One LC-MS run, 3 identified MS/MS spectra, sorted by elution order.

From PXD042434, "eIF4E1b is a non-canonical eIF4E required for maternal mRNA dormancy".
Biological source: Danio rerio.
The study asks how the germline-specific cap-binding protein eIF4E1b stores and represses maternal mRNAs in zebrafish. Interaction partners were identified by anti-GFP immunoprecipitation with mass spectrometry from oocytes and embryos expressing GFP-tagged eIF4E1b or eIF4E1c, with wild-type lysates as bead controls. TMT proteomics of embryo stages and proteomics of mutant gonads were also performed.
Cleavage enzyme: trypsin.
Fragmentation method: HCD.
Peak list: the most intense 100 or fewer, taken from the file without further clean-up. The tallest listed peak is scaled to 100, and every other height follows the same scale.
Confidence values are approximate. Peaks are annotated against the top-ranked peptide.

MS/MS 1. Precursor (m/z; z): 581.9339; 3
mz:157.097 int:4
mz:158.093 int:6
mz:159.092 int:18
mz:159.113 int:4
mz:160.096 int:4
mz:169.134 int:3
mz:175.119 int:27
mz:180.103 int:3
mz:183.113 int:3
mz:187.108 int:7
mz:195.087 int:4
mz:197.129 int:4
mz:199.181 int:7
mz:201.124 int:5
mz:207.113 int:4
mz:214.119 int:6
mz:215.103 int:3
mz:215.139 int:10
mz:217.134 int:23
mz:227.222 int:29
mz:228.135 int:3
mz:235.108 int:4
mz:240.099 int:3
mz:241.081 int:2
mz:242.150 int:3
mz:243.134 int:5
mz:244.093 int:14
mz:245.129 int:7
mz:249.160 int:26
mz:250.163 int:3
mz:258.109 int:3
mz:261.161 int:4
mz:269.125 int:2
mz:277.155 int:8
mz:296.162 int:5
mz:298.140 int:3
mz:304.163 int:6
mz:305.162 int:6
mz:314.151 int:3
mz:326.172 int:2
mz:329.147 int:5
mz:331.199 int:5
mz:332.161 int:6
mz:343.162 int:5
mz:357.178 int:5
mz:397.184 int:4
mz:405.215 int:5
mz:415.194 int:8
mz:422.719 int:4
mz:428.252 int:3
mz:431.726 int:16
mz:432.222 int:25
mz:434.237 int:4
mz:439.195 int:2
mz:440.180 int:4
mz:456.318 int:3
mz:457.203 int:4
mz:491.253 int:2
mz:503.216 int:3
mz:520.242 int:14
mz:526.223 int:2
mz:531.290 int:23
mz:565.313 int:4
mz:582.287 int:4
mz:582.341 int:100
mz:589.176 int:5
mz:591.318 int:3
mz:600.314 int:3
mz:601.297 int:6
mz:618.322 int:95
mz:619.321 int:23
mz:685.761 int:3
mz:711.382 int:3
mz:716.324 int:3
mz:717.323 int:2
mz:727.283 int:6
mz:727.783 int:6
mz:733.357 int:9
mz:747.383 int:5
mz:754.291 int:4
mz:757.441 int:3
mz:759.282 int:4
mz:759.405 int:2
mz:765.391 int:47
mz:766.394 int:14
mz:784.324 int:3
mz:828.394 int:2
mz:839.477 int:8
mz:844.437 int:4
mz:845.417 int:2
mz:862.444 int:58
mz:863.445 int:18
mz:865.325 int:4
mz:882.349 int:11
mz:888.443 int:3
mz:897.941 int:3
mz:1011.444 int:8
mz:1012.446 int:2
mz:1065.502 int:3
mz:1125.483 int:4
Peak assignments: 158.09: y1-NH3; 159.11: int. SV-CO; 175.12: y1; 187.11: int. SV; 207.11: int. FS-CO; 214.12: int. VN; 215.10: int. DV; 217.13: int. PF-CO; 228.14: int. VQ; 235.11: int. FS; 240.10: int. QE-H2O; 242.15: int. LQ; 244.09: int. QD; 245.13: int. PF; 249.16: a2; 250.16: a2 iso1; 258.11: int. QE; 277.16: b2; 304.16: y2; 314.15: int. PFS-H2O; 329.15: int. DVN; 332.16: int. PFS; 343.16: int. QDV; 357.18: int. LQD; 405.22: b3; 415.19: y3-NH3; 422.72: y7-H2O²⁺; 431.73: y7²⁺; 432.22: y3; 457.20: int. QDVN; 503.22: b4-NH3; 520.24: b4; 531.29: y4; 600.31: y5-H2O; 601.30: b5-H2O; 618.32: y5; 619.32: y5 iso1; 716.32: b6-NH3; 717.32: b6-NH3 iso1; 733.36: b6; 747.38: y6-H2O; 765.39: y6; 766.39: y6 iso1; 844.44: y7-H2O; 845.42: y7-NH3; 862.44: y7; 863.45: y7 iso1; 865.33: b7-NH3; 882.35: b7; 1011.44: y8; 1012.45: y8 iso1; 1125.48: y9
Top candidate: YLQDVNC[+45.9877]PFSVQER (fairly high)
Taxon: Danio rerio

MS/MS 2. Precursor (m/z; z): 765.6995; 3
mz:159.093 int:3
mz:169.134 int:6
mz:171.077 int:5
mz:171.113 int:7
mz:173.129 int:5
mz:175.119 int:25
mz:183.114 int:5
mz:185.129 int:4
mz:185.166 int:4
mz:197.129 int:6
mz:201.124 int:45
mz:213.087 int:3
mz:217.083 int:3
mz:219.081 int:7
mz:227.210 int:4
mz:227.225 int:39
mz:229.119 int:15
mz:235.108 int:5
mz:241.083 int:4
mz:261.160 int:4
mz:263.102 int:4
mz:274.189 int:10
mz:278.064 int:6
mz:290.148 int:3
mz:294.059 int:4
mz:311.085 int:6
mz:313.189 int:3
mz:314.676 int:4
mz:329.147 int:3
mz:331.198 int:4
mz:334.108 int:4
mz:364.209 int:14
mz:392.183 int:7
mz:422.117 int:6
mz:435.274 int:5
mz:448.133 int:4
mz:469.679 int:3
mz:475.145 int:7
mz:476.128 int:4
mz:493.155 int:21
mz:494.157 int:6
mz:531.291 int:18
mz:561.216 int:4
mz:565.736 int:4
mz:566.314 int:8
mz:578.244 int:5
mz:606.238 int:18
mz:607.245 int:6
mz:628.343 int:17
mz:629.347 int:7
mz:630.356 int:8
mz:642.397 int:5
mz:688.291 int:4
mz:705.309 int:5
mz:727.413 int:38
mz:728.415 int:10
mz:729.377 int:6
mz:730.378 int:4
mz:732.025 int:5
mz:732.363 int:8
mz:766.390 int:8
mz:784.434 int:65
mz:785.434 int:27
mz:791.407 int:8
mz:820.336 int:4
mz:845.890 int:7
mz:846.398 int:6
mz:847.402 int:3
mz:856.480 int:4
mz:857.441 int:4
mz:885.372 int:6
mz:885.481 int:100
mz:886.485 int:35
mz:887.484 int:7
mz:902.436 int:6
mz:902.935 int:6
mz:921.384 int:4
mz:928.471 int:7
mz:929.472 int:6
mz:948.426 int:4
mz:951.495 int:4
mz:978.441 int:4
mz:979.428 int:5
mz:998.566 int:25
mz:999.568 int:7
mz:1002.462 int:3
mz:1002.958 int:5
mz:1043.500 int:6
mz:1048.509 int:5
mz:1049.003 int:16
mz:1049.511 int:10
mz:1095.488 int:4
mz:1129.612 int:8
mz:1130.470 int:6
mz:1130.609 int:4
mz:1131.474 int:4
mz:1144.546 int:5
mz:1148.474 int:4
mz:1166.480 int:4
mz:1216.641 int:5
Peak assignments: 169.13: int. PV-CO; 175.12: y1; 185.13: int. AI; 197.13: int. PV; 201.12: int. EV-CO; 217.08: int. DT; 219.08: int. SM; 229.12: int. EV; 274.19: y2; 278.06: int. C[+45.9877]Q; 294.06: b3; 313.19: int. QAI; 364.21: y6²⁺; 422.12: b4; 475.15: b5-H2O; 476.13: b5-NH3; 493.16: b5; 494.16: b5 iso1; 531.29: y4; 578.24: a6; 606.24: b6; 607.25: b6 iso1; 630.36: y5; 705.31: b7; 727.41: y6; 728.42: y6 iso1; 729.38: y14-H2O²⁺; 784.43: y7; 785.43: y7 iso1; 820.34: b8; 885.48: y8; 886.49: y8 iso1; 887.48: y8 iso2; 921.38: b9; 998.57: y9; 999.57: y9 iso1; 1129.61: y10; 1130.61: y10 iso1; 1148.47: b12-H2O; 1166.48: b12; 1216.64: y11
Top candidate: SGC[+45.9877]QAIVDTGTSMITGPVQEVR (fairly high)
Taxon: Danio rerio

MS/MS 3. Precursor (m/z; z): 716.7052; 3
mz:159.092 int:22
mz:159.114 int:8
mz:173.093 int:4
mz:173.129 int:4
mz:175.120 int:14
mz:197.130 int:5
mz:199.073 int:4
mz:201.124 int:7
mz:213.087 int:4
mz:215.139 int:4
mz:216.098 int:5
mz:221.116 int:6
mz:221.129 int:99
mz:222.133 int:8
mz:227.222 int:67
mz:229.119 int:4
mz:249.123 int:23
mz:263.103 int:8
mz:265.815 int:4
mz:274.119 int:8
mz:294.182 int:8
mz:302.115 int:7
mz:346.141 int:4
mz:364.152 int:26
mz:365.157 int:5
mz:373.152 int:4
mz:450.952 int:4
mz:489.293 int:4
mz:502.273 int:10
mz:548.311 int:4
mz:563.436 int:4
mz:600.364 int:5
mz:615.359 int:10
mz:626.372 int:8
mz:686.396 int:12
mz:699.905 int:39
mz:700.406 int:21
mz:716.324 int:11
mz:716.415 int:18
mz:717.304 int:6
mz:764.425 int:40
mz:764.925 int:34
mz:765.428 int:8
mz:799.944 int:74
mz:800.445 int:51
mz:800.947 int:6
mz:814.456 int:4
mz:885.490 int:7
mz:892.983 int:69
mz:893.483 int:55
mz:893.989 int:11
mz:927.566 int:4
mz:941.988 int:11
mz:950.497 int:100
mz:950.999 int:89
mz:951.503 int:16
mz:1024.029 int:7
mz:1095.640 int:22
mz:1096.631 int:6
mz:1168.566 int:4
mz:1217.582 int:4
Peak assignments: 159.09: imm W; 175.12: y1; 221.13: a2; 222.13: a2 iso1; 249.12: b2; 263.10: int. FD; 274.12: int. DW-CO; 302.12: int. DW; 346.14: b3-H2O; 364.15: b3; 365.16: b3 iso1; 373.15: int. DWA; 502.27: y4; 615.36: y5; 626.37: y11²⁺; 686.40: y6; 699.91: y12²⁺; 700.41: y12²⁺ iso1; 764.43: y13²⁺; 764.93: y13²⁺ iso1; 765.43: y13²⁺ iso2; 799.94: y14²⁺; 800.45: y14²⁺ iso1; 800.95: y14²⁺ iso2; 814.46: y7; 885.49: y8; 892.98: y15²⁺; 893.48: y15²⁺ iso1; 893.99: y15²⁺ iso2; 941.99: y16-NH3²⁺; 950.50: y16²⁺; 951.00: y16²⁺ iso1; 951.50: y16²⁺ iso2; 1024.03: y17²⁺; 1095.64: y10
Top candidate: TFDWAEFRPIAQALAQQR (high)
Taxon: Danio rerio; Order not shown by the fragments: P9-I10, A15-Q17